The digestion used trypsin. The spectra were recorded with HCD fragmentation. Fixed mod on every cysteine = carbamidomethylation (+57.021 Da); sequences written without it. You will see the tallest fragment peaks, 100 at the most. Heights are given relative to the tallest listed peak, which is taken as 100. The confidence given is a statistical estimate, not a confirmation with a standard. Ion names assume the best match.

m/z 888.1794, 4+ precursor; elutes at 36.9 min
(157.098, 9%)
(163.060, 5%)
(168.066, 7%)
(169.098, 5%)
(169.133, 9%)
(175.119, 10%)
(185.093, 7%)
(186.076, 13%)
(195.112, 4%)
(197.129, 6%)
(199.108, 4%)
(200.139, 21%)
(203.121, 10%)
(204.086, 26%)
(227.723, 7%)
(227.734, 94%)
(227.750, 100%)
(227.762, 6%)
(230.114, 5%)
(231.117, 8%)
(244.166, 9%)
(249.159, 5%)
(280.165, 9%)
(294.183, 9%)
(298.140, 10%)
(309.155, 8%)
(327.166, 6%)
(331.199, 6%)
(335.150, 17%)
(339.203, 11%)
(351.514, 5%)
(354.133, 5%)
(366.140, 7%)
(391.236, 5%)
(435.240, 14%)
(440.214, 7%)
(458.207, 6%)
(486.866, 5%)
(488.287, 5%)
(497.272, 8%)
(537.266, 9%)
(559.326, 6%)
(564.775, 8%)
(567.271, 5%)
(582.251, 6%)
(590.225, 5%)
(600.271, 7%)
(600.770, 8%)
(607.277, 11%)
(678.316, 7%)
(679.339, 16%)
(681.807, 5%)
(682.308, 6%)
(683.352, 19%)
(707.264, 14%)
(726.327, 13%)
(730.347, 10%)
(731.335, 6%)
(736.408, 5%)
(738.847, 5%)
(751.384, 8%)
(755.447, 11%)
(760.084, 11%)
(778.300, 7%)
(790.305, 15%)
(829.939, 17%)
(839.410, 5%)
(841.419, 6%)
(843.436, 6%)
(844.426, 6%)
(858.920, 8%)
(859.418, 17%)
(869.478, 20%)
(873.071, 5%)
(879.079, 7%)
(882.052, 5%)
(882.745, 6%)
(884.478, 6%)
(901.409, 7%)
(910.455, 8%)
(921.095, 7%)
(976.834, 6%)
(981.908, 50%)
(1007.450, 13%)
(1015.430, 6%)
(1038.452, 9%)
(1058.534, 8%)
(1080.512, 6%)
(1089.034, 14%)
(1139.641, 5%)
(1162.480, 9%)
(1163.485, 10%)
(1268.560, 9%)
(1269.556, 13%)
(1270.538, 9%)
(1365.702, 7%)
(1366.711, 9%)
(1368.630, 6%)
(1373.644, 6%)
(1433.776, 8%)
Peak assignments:
175.119,y1+
607.277,y6+
678.316,y7+
1007.450,y10+
858.920,y18++
1089.034,y22++
901.409,b9+
1373.644,b14+
1080.512,y22-NH3++
200.139,a2+
Sequence: NIPGFNNSGNISSAPVTYPSIGAQGVNNTASGSNSR (prob. 60%)
Neutral mass: 3548.688 Da